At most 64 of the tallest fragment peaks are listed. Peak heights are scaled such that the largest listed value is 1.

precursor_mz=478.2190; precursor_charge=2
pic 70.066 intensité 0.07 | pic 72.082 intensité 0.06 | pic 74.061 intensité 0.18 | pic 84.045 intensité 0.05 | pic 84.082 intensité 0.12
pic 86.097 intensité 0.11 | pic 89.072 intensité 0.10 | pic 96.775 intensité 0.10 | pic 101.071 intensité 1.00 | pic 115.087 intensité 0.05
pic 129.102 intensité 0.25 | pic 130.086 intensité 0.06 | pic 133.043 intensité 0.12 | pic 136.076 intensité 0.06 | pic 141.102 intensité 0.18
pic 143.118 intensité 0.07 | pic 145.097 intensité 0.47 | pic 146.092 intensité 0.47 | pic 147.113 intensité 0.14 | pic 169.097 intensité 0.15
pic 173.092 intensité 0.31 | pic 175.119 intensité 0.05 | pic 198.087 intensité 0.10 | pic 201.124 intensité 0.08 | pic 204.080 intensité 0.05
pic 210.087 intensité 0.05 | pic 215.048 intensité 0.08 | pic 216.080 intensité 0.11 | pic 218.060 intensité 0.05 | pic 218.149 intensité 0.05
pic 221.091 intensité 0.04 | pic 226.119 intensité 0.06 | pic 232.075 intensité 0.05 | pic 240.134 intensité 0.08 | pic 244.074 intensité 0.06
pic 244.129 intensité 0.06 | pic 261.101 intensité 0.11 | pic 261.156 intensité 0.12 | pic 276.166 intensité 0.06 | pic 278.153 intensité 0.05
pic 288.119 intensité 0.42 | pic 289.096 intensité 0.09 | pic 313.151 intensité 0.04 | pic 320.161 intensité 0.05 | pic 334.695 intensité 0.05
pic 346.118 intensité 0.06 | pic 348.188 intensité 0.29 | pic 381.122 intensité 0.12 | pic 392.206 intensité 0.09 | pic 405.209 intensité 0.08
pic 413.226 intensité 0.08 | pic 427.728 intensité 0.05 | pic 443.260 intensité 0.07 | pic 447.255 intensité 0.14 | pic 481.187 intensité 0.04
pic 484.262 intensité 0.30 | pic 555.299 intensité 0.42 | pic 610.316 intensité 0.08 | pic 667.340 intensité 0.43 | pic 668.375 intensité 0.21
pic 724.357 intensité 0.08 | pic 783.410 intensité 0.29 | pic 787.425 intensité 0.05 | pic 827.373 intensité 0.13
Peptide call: [+57.0215]-AC[+57.0215]GYVSNK (confidence 0.90)
Calculated monoisotopic mass: 954.4229 Da; Precursor error: +0.6 ppm; Matched intensity: 38%; Bond coverage: 7 of 7; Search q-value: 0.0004; Order not fixed by the main ion series: none
Peak identities: 147.113 (y1) | 261.156 (y2) | 348.188 (y3) | 447.255 (y4) | 610.316 (y5) | 667.340 (y6) | 827.373 (y7) | 289.096 (b2) | 346.118 (b3) | 129.102 (y1-H2O) | 130.086 (y1-NH3) | 244.129 (y2-NH3) | 101.071 (a1) | 261.101 (a2) | 320.161 (internal-GYV) | 381.122 (internal-C[+57.0215]GY) | 72.082 (V immonium) | 84.082 (K-NH3 immonium) | 133.043 (C(cam) immonium) | 136.076 (Y immonium)

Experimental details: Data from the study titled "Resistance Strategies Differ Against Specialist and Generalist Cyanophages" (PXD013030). Proteins extracted in 2% SDC with sonication, reduced, alkylated and digested twice with trypsin, desalted on C18 tips; label-free reverse-phase nanoLC (180 min gradient) on a Q Exactive Plus, positive mode, top-10 HCD. The sample: organism: Synechococcus; treatment: cyanophage infection. The proteins underwent trypsin digestion. MS/MS fragmentation: HCD.